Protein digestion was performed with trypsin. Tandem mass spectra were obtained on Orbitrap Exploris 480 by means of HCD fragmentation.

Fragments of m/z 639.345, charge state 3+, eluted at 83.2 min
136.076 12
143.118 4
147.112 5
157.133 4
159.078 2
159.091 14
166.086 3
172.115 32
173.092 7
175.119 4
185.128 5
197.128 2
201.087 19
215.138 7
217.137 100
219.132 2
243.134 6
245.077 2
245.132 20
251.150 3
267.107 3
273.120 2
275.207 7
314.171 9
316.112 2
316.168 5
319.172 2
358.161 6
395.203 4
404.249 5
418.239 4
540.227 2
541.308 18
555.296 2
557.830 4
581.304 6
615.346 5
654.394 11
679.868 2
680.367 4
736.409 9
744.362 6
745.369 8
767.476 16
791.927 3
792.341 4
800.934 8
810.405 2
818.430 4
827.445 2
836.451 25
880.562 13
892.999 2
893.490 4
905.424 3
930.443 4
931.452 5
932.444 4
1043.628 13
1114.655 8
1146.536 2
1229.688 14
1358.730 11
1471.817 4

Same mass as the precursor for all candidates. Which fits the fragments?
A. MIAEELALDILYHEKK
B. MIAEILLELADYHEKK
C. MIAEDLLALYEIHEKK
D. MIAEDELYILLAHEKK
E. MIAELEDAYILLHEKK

Answer: E
How many b and y ions does each candidate match? 13 for A, 13 for B, 12 for C, 13 for D and 21 for E.

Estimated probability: 99%
Matched peaks: 136.076 is imm(Y); 147.112 is y1; 157.133 is int. IA-CO; 173.092 is int. AE-CO; 185.128 is int. IA; 201.087 is int. AE; 215.138 is int. EL-CO; 217.137 is a2; 243.134 is int. EL; 245.077 is int. ED; 245.132 is b2; 251.150 is int. LH; 267.107 is int. HE; 275.207 is y2; 314.171 is int. IAE; 316.112 is int. EDA; 316.168 is b3; 358.161 is int. LED; 395.203 is int. HEK; 404.249 is y3; 541.308 is y4; 557.830 is y9^2; 615.346 is y10^2; 654.394 is y5; 679.868 is y11^2; 736.409 is y12^2; 767.476 is y6; 791.927 is y13-H2O^2; 800.934 is y13^2; 827.445 is y14-H2O^2; 836.451 is y14^2; 880.562 is y7; 892.999 is y15^2; 1043.628 is y8; 1114.655 is y9; 1229.688 is y10; 1358.730 is y11; 1471.817 is y12